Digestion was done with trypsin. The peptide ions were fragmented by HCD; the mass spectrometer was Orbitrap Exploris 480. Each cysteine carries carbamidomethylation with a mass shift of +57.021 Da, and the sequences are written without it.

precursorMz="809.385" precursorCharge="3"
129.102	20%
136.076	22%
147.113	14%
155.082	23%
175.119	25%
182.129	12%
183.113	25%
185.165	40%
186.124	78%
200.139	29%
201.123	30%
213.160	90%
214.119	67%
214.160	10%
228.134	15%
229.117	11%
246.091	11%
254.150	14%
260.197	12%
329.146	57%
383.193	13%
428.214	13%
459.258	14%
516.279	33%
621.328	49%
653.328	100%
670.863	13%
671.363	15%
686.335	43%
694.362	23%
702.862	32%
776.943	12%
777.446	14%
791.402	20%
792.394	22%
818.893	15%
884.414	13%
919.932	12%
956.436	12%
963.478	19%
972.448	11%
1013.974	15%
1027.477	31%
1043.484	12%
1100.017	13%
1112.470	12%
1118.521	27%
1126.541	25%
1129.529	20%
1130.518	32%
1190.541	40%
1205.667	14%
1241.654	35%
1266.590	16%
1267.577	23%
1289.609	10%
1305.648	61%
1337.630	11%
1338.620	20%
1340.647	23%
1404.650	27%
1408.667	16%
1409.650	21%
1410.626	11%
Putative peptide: QVATSTAMGAVAAHSAYN[Deamidated]YLNER (probable, 95%)
PTMs: deamidation on N18
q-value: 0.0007
Neutral mass: 2425.133 Da
Ions assigned:
129.102	20% "?"
136.076	22% "Imm-Y"
147.113	14% "?"
155.082	23% "?"
175.119	25% "y1"
182.129	12% "?"
183.113	25% "?"
185.165	40% "?"
186.124	78% "?"
200.139	29% "a2"
201.123	30% "?"
213.160	90% "?"
214.119	67% "?"
214.160	10% "?"
228.134	15% "b2"
229.117	11% "?"
246.091	11% "?"
254.150	14% "?"
260.197	12% "?"
329.146	57% "?"
383.193	13% "b4-17"
428.214	13% "?"
459.258	14% "?"
516.279	33% "?"
621.328	49% "?"
653.328	100% "?"
670.863	13% "?"
671.363	15% "?"
686.335	43% "?"
694.362	23% "y5"
702.862	32% "?"
776.943	12% "?"
777.446	14% "?"
791.402	20% "?"
792.394	22% "?"
818.893	15% "y15^2"
884.414	13% "y16^2"
919.932	12% "y17^2"
956.436	12% "?"
963.478	19% "?"
972.448	11% "y7"
1013.974	15% "y19^2"
1027.477	31% "?"
1043.484	12% "y8"
1100.017	13% "y21^2"
1112.470	12% "?"
1118.521	27% "?"
1126.541	25% "?"
1129.529	20% "?"
1130.518	32% "y9"
1190.541	40% "?"
1205.667	14% "?"
1241.654	35% "?"
1266.590	16% "?"
1267.577	23% "y10"
1289.609	10% "?"
1305.648	61% "?"
1337.630	11% "?"
1338.620	20% "y11"
1340.647	23% "?"
1404.650	27% "?"
1408.667	16% "?"
1409.650	21% "y12"
1410.626	11% "?"